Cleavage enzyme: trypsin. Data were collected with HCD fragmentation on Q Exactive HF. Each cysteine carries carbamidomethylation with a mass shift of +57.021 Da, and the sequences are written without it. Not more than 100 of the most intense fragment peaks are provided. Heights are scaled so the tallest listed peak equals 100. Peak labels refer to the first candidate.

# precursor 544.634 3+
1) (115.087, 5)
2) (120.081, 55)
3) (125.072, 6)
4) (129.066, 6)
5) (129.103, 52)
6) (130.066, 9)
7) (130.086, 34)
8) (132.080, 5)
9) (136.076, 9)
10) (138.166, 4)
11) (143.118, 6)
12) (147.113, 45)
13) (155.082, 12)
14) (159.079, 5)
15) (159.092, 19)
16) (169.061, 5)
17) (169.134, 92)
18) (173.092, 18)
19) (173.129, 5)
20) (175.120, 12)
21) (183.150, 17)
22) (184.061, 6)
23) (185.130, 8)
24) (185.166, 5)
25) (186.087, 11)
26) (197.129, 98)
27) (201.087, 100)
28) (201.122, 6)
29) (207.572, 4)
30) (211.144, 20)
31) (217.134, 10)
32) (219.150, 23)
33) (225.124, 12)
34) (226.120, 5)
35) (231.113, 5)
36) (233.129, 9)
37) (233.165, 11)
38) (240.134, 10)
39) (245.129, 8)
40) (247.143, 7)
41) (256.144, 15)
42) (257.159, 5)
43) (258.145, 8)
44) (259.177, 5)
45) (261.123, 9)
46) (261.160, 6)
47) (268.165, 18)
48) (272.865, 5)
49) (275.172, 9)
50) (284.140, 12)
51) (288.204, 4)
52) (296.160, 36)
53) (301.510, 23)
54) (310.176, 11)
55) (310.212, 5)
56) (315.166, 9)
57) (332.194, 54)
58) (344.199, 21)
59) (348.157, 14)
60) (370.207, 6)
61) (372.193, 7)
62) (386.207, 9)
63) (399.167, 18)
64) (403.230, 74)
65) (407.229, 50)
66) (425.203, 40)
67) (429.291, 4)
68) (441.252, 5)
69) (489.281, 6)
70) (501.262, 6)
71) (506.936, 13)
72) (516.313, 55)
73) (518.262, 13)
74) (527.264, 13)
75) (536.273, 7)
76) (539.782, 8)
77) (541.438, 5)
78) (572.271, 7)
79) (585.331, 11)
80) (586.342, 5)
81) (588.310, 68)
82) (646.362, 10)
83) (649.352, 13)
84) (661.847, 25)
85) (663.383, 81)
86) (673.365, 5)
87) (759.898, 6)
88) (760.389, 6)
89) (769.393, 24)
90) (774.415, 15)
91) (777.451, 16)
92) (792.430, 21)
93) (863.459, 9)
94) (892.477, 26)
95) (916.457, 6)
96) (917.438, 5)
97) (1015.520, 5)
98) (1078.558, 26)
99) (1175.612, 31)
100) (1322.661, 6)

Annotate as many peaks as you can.
120.081 -> immonium F, 129.103 -> y1-H2O, 130.086 -> y1-NH3, 136.076 -> immonium Y, 147.113 -> y1, 159.092 -> immonium W, 183.150 -> a2, 211.144 -> b2, 310.176 -> y2, 310.212 -> b3, 344.199 -> internal PVF, 399.167 -> internal PWD, 407.229 -> y3, 441.252 -> internal PVFP, 506.936 -> y12^3+, 518.262 -> y4-H2O, 527.264 -> internal PWDK, 536.273 -> y4, 539.782 -> y8^2+, 588.310 -> y9^2+, 649.352 -> y5, 661.847 -> y10^2+, 759.898 -> y12^2+, 769.393 -> internal PWDKLE, 777.451 -> y6, 892.477 -> y7, 1078.558 -> y8, 1175.612 -> y9

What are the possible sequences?
* LPVFPWDKLEPYK (high)